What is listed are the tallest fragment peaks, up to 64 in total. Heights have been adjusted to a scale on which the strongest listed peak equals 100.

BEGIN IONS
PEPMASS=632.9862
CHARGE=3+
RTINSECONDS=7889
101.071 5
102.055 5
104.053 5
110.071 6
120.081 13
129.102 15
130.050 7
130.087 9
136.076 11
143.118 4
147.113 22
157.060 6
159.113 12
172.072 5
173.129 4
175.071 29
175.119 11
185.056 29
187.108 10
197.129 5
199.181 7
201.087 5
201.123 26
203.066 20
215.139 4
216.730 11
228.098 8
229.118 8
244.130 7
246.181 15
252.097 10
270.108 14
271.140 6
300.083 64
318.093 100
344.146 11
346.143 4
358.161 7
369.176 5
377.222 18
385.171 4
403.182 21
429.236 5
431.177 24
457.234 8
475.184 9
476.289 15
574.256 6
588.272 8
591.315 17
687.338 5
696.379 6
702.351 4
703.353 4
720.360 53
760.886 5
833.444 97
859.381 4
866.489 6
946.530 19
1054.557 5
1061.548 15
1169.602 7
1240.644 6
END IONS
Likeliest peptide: [+42.0106]-ASSVGNVADSTGLAELAHR
Probability: 0.90
Competing matches: none
Modified residues: acetylation on the N-terminus | Molecular formula: C78H129N25O30 | Mass error: +1.6 ppm | Bond coverage: 7 of 18 | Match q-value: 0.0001 | Organism: Homo sapiens | Measured neutral mass: 1895.937 Da | Order taken from the database: A1-S2, S3-V7, S10-T11, G12-L13, A14-H18
Labelled peaks: imm E at 102.055; imm H at 110.071; y1 at 175.119; b2 at 201.087; b3-H2O at 270.108; b4-H2O at 369.176; y6 at 696.379; y8 at 866.489; y10 at 1054.557; y11 at 1169.602; y12 at 1240.644
Probably mixed in: DSDIIEDVMVK (2+, m/z 632.31): y1 at 147.113; b2 at 203.066; y2 at 246.181; b3 at 318.093; y3 at 377.222; b4 at 431.177; y4 at 476.289; y5 at 591.315; y6 at 720.360; y7 at 833.444; y8 at 946.530

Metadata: The sample was sourced from Homo sapiens. Experimental condition: material: brain tissue; clinical group: idiopathic Parkinson's disease. The digest was prepared with trypsin. Instrument: Q Exactive HF; fragmentation: HCD.